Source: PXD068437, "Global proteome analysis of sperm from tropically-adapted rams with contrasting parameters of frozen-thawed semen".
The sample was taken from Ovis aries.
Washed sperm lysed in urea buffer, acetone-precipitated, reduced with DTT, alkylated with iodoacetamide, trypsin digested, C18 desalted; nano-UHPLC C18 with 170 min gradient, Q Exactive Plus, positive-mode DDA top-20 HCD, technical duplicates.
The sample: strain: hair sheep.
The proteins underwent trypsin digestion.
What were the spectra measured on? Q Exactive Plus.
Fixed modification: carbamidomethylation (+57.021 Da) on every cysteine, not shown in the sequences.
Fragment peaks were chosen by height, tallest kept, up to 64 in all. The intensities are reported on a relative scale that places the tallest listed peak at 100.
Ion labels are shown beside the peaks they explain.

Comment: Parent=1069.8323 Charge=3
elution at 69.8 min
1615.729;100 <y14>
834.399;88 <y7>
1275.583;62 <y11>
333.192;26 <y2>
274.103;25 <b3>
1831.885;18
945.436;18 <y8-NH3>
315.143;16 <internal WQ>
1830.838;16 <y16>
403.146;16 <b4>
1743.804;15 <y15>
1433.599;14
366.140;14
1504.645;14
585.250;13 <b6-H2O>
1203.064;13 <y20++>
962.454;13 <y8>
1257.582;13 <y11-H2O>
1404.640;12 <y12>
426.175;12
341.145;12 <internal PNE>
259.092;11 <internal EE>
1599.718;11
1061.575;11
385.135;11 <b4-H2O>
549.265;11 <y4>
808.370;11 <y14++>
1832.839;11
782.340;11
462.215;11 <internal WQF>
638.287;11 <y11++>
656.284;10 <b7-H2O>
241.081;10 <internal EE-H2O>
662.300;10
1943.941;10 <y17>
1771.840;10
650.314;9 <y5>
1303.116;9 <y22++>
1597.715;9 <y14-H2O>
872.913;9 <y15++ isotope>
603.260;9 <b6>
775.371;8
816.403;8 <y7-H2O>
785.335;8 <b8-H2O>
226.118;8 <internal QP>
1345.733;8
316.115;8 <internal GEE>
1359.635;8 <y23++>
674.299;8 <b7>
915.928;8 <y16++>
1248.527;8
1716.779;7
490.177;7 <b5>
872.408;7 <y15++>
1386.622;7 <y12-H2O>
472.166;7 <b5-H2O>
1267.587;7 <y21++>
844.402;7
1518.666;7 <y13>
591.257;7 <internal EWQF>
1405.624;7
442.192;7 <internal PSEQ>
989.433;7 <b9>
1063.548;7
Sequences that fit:
1. SGEESLAEWQFLSKPNEPSEQPSTSEWK (firm)
Modified residues: none; Elemental formula: C141H207N35O51; Mass error: +2.2 ppm; Cleavages seen: 19 of 27; From protein: Lipase E, hormone sensitive type (LIPE, A0AC11D7M7); Measured neutral mass: 3206.475 Da